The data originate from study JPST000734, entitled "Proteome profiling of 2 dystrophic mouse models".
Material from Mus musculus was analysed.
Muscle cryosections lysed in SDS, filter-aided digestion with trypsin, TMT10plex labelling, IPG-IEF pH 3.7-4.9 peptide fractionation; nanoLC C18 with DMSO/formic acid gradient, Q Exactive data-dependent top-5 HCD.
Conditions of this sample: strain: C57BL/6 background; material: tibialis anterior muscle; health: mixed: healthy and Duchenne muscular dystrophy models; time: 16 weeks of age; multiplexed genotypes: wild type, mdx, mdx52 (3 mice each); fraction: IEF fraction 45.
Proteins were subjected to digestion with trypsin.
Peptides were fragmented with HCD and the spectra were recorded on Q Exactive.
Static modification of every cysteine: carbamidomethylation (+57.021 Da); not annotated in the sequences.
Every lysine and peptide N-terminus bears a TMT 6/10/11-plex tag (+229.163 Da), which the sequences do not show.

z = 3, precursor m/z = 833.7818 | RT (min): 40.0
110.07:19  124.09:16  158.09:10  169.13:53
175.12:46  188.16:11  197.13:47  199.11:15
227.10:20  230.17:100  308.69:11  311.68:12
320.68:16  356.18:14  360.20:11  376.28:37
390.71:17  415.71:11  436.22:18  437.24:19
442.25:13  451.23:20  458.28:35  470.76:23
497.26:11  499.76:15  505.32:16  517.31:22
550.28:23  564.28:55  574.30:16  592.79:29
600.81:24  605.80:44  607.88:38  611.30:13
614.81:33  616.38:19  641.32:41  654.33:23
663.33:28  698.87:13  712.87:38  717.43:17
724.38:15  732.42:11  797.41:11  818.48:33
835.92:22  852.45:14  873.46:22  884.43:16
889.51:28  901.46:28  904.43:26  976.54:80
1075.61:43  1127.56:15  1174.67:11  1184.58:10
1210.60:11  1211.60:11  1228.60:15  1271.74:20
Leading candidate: EREEGAPETPVVSATTVGTLAR, probability 0.99
Modified residues: only the fixed ones
Chemical formula: C103[13C]4H180N29[15N]O38
Calculated mass: 2498.3179 Da
Precursor mass error: +2.3 ppm
Backbone bonds with an ion: 14 of 21
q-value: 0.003
Protein match: Plectin (Plec, Q9QXS1)
Protein positions: 150-171
Measured neutral mass: 2498.324 Da
Peak annotations: 175.12: y1 | 517.31: y5 | 616.38: y6 | 717.43: y7 | 818.48: y8 | 889.51: y9 | 976.54: y10 | 1075.61: y11 | 1174.67: y12 | 1271.74: y13 | 415.71: b5^2 | 901.46: b6 | 451.23: b6^2 | 499.76: b7^2 | 1127.56: b8 | 564.28: b8^2 | 1228.60: b9 | 614.81: b9^2 | 663.33: b10^2 | 712.87: b11^2 | 158.09: y1-NH3 | 884.43: b6-NH3 | 1210.60: b9-H2O | 605.80: b9-H2O^2 | 654.33: b10-H2O^2 | 873.46: a6 | 169.13: int. PV-CO | 197.13: int. PV | 199.11: int. TP | 227.10: int. PE | 230.17: whole tag | 1211.60: b9-H2O iso1